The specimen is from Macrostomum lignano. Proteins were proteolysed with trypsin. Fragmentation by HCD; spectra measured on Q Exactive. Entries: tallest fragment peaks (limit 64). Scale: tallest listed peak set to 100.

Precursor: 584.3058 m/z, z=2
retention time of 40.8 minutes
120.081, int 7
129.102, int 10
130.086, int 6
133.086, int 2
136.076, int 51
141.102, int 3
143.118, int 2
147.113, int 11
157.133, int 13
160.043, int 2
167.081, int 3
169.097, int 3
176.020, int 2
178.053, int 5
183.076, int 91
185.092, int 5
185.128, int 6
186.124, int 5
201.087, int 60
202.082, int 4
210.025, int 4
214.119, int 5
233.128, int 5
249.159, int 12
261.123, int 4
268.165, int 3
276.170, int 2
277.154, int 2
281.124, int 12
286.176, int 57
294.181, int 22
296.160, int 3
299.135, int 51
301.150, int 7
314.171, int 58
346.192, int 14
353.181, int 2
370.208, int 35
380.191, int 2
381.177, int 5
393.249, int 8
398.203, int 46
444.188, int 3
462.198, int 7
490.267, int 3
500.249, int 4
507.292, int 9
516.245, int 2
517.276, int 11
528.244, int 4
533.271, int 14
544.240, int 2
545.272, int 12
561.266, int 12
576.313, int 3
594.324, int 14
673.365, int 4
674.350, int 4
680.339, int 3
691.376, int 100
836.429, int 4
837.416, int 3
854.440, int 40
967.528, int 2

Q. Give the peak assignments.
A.
ion	m/z
y1 +K	147.113
y2 +F	294.181
y3 +V	393.249
y4 +N	507.292
y5 +S	594.324
y6 +P	691.376
y6²⁺	346.192
y7 +Y	854.440
y8 +L	967.528
b2 +(ac)-SA	201.087
b3 +L	314.171
y1-H2O	129.102
y1-NH3	130.086
y2-H2O	276.170
y2-NH3	277.154
y4-NH3	490.267
y5-H2O	576.313
y6-H2O	673.365
y6-NH3	674.350
y7-H2O	836.429
y7-NH3	837.416
b2-H2O	183.076
b3-H2O	296.160
a3	286.176
internal-AL-CO	157.133
internal-PS-H2O	167.081
internal-PS	185.092
internal-AL	185.128
internal-NV-CO	186.124
internal-SN	202.082
internal-NV	214.119
internal-YP-CO	233.128
internal-YP	261.123
internal-PSN-H2O	281.124
internal-PSN	299.135
internal-SNV	301.150
internal-PSNV	398.203
internal-YPSN	462.198
internal-PSNVF	545.272
imm. F	120.081
imm. Y	136.076

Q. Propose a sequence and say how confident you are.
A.
- (ac)-SALYPSNVFK (confidence 0.99)

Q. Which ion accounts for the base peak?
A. It is y6 at m/z 691.376: the last 6 residues (PSNVFK), charge 1+.